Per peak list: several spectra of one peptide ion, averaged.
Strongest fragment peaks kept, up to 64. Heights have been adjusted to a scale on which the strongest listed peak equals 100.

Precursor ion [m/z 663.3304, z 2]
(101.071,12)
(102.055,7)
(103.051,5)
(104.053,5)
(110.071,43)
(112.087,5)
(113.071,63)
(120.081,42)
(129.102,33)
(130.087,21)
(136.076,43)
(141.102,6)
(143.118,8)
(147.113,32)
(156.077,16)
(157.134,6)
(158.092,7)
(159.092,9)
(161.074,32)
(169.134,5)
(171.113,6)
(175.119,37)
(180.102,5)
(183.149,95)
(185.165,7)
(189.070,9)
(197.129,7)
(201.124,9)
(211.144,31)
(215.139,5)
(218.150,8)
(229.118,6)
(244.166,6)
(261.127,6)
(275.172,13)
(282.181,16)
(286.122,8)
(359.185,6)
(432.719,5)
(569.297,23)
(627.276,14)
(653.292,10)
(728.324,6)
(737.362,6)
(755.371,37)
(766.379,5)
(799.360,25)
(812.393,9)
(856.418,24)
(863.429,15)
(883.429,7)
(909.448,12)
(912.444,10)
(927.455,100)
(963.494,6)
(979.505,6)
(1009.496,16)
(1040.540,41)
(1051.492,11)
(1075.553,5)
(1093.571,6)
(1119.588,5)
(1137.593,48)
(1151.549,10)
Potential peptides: {"GMPIATPVFDGAK with a sodium ion in place of a proton (+21.982 Da); the site is not settled": "confident, 99%"}
Protein match: DNA-directed RNA polymerase subunit beta (rpoB, P0A8V2)
Peak labels:
(101.071,12) "?"
(102.055,7) "?"
(103.051,5) "?"
(104.053,5) "imm(M)"
(110.071,43) "?"
(112.087,5) "?"
(113.071,63) "?"
(120.081,42) "imm(F)"
(129.102,33) "y1-H2O"
(130.087,21) "y1-NH3"
(136.076,43) "?"
(141.102,6) "?"
(143.118,8) "?"
(147.113,32) "y1"
(156.077,16) "?"
(157.134,6) "?"
(158.092,7) "?"
(159.092,9) "?"
(161.074,32) "a2"
(169.134,5) "PV-CO internal"
(171.113,6) "?"
(175.119,37) "?"
(180.102,5) "?"
(183.149,95) "PI-CO internal"
(185.165,7) "?"
(189.070,9) "b2"
(197.129,7) "PV internal"
(201.124,9) "y2-NH3"
(211.144,31) "PI internal"
(215.139,5) "?"
(218.150,8) "y2"
(229.118,6) "?"
(244.166,6) "?"
(261.127,6) "?"
(275.172,13) "y3"
(282.181,16) "PIA internal"
(286.122,8) "b3"
(359.185,6) "?"
(432.719,5) "?"
(569.297,23) "y11^2+"
(627.276,14) "?"
(653.292,10) "?"
(728.324,6) "?"
(737.362,6) "y7-H2O"
(755.371,37) "y7"
(766.379,5) "?"
(799.360,25) "?"
(812.393,9) "?"
(856.418,24) "y8"
(863.429,15) "?"
(883.429,7) "?"
(909.448,12) "y9-H2O"
(912.444,10) "?"
(927.455,100) "y9"
(963.494,6) "?"
(979.505,6) "?"
(1009.496,16) "?"
(1040.540,41) "y10"
(1051.492,11) "b10"
(1075.553,5) "?"
(1093.571,6) "?"
(1119.588,5) "y11-H2O"
(1137.593,48) "y11"
(1151.549,10) "?"

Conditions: Organism of origin: Escherichia coli. Fragmentation | HCD.